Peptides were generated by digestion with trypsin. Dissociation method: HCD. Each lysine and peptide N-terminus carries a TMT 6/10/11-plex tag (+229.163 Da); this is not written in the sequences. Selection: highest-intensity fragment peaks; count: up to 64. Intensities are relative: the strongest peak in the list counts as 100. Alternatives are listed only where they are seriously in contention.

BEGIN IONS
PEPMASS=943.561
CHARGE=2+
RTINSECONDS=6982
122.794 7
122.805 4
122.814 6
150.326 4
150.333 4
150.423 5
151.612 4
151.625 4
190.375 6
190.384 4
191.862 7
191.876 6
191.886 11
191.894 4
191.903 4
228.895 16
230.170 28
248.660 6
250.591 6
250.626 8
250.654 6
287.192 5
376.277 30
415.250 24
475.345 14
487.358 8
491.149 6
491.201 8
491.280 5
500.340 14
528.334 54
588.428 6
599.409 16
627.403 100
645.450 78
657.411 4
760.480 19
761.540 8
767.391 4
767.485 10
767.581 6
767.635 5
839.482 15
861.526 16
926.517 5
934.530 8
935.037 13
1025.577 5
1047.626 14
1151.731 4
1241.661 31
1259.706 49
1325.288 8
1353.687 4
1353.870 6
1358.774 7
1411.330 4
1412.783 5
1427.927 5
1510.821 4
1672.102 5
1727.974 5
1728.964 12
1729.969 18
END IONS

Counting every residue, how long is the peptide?
The peptide has 14 residues.

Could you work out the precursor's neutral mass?
The calculation (m/z − 1.00728) × 2 returns 1885.107 Da.

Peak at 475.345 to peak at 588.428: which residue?
The gap equals 113.083 and corresponds to leucine or isoleucine (L/I), which has a residue mass of 113.084.

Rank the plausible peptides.
GQLVPDSVTN(+0.98)GIVK
Estimated confidence: 0.99

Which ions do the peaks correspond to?
627.40 b_4, 645.45 y_4, 528.33 b_3, 1259.71 y_10, 1241.66 b_10, 376.28 y_1, 230.17 whole tag, 415.25 b_2, 760.48 y_5, 599.41 a_4, 861.53 y_6, 839.48 b_6, 500.34 a_3, 1047.63 y_8, 475.35 y_2, 935.04 precursor-17^2+, 1358.77 y_11, 588.43 y_3, 287.19 b_1, 926.52 b_7, 1025.58 b_8, 1510.82 b_13